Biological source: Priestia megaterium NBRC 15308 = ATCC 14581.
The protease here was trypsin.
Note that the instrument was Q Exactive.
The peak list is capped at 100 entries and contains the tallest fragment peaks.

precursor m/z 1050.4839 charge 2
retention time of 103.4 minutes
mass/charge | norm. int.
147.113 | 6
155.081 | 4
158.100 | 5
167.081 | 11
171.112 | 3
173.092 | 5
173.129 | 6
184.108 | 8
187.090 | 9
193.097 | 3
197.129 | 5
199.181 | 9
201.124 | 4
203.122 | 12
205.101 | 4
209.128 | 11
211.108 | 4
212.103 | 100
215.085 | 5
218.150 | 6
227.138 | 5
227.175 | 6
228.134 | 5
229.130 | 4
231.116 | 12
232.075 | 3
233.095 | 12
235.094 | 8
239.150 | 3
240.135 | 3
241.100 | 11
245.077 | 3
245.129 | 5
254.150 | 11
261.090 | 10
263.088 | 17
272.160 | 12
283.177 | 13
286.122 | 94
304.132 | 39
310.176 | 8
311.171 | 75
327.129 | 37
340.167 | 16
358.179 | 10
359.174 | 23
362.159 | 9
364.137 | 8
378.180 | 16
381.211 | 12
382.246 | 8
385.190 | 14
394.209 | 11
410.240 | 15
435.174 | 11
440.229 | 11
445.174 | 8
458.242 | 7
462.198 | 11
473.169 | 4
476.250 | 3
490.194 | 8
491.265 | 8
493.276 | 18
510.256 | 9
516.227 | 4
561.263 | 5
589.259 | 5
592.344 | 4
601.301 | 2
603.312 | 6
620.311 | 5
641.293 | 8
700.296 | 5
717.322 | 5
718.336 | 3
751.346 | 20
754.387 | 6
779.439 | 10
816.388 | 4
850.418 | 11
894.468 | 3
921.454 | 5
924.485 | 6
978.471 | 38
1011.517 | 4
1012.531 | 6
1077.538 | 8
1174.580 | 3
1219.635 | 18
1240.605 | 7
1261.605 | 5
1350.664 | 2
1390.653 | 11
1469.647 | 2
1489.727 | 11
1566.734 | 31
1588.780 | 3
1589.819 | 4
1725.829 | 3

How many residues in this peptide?
19 amino acid residues.

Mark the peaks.
147.113 [y1]; 155.081 [b2-H2O]; 173.092 [b2]; 228.134 [internal VGA]; 286.122 [b3-H2O]; 304.132 [b3]; 311.171 [internal VPN]; 327.129 [internal PND]; 359.174 [internal GAVM]; 362.159 [internal MMV]; 364.137 [internal TMM]; 378.180 [y3]; 435.174 [b4]; 490.194 [internal PNDY]; 491.265 [y4]; 516.227 [b5-H2O]; 589.259 [internal PNDYV]; 620.311 [y5]; 751.346 [y6]; 850.418 [y7]; 921.454 [y8]; 978.471 [y9]; 1077.538 [y10]; 1240.605 [y11]; 1566.734 [y14]

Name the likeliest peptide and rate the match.
ATMMVPNDYVGAVMELCQK
Est. probability: 99%
Not ruled out: none found
Probably mixed in: SLPNVVVESYSGLLMEYAK (2+, m/z 1050.04): 201.124 [b2]; 218.150 [y2]; 381.211 [y3]; 510.256 [y4]; 641.293 [y5]; 924.485 [y8]; 1011.517 [y9]; 1174.580 [y10]; 1261.605 [y11]; 1390.653 [y12]; 1489.727 [y13]; 1589.819 [b15]